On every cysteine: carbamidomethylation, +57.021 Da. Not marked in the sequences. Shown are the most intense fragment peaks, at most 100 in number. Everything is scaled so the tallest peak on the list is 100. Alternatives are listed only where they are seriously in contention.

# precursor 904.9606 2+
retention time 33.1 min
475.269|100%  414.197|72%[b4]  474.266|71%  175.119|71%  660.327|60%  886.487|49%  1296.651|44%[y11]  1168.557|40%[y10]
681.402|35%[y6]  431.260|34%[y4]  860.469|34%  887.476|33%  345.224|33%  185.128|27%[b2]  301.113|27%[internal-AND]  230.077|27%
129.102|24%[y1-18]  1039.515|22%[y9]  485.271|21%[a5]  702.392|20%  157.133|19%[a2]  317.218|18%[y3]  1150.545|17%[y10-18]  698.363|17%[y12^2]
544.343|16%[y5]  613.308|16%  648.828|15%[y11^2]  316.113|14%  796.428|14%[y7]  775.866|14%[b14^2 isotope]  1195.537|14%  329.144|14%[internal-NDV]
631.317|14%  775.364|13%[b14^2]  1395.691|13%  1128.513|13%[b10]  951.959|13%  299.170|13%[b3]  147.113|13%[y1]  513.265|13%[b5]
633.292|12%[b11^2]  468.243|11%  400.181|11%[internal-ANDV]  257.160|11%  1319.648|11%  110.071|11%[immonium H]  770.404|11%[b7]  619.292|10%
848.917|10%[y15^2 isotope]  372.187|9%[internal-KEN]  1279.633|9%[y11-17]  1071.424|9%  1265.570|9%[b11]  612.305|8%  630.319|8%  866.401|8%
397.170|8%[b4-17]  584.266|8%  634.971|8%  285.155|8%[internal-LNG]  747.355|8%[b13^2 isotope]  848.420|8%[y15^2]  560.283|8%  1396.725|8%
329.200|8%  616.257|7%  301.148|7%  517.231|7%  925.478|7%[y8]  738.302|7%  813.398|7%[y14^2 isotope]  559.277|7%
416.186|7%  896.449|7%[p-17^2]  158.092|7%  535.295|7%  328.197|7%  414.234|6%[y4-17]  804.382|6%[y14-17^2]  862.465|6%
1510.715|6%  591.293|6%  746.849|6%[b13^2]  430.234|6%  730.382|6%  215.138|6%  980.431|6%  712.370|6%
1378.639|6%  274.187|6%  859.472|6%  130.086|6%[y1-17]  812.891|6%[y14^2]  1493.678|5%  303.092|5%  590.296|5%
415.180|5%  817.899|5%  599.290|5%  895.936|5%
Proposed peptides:
- LANDVKENEDHLNGLK (prob. 0.99)
Monoisotopic mass: 1807.9064 Da | Mass error: +0.1 ppm | Matched intensity: 45% | Protein match: Laminin subunit alpha-2 (LAMA2, P24043) | Neutral mass: 1807.907 Da | Order not shown by the fragments: none

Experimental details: Biological source: Homo sapiens. Sample details: clinical group: histologically normal; time: adult; material: spinal cord; extract: basic reversed-phase peptide fractionation; method: basic reversed-phase fractionation, LTQ Orbitrap Elite; fraction: 21. Proteolytic enzyme: trypsin. Fragmentation type: HCD.